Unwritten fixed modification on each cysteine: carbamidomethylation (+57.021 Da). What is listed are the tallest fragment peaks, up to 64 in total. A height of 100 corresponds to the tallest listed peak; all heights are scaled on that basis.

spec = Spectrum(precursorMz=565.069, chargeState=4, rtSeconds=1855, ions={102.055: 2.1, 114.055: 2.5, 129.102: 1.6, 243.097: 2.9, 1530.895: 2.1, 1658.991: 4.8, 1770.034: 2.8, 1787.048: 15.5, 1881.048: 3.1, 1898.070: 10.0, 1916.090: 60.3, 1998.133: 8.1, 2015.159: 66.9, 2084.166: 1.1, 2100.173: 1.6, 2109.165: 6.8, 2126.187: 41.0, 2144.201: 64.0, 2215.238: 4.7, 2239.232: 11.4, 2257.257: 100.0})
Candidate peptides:
#1 (+42.01)-AEVEQKKKRTFRKFTYR - 90%
Modifications: acetylation on the N-terminus; Calculated monoisotopic mass: 2256.2491 Da; Matched intensity: 93%; Cleavages seen: 6 of 16; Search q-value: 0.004; Residues whose order the peaks leave open: K7-R17
Labelled peaks: 2257.257 -> precursor; 2015.159 -> y15; 2144.201 -> y16; 1916.090 -> y14; 2126.187 -> y16-H2O; 1787.048 -> y13; 1898.070 -> y14-H2O; 1998.133 -> y15-NH3; 1658.991 -> y12; 243.097 -> b2; 1770.034 -> y13-NH3; 114.055 -> b1; 102.055 -> immonium E; 1530.895 -> y11

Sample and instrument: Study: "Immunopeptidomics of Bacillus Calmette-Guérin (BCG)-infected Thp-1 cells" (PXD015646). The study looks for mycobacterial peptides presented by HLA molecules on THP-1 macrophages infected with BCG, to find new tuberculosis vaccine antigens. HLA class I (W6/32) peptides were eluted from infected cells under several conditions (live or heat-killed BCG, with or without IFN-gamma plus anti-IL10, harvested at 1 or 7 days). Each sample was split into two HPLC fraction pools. Recorded for this sample: organism: Homo sapiens infected with Mycobacterium bovis BCG; strain: THP-1; material: macrophage-like cells (PMA-differentiated); treatment: infection with BCG-GFP; extract: HLA class I-bound peptides (W6/32 immunoprecipitation); fraction: pooled odd HPLC fractions. No enzymatic digestion preceded the measurement of these peptides. Measured on Orbitrap Fusion Lumos.